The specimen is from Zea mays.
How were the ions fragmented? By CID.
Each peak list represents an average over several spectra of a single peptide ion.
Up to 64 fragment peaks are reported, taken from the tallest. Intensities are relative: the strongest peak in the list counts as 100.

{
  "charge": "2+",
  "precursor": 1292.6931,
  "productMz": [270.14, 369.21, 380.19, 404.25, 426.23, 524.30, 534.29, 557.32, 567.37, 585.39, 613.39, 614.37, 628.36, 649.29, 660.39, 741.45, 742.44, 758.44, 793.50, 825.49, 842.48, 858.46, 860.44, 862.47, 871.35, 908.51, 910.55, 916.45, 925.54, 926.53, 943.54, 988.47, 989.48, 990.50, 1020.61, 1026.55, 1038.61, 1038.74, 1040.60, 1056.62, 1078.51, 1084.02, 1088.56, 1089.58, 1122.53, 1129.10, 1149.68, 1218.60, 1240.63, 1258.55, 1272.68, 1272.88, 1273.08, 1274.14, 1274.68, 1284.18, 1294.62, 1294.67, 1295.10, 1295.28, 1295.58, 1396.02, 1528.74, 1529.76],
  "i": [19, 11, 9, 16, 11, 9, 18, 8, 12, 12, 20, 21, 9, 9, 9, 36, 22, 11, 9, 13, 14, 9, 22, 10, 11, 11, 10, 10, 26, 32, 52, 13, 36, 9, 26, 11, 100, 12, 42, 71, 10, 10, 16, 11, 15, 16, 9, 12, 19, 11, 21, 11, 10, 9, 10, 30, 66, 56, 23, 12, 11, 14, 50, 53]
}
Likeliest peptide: LVLSSLQTTLPDVEVEPMVEVSAK - probable
PTMs: none
Calculated mass: 2583.3717 Da
Intensity explained: 47%
Annotation: 404.25 y4, 585.39 a6, 613.39 b6, 741.45 b7, 742.44 b7 iso1, 842.48 b8, 860.44 y8, 925.54 b9-H2O, 926.53 b9-NH3, 943.54 b9, 989.48 y9, 1038.61 b10-H2O, 1056.62 b10, 1088.56 y10, 1089.58 y10 iso1, 1284.18 prec-NH3^2, 1528.74 y14, 1529.76 y14 iso1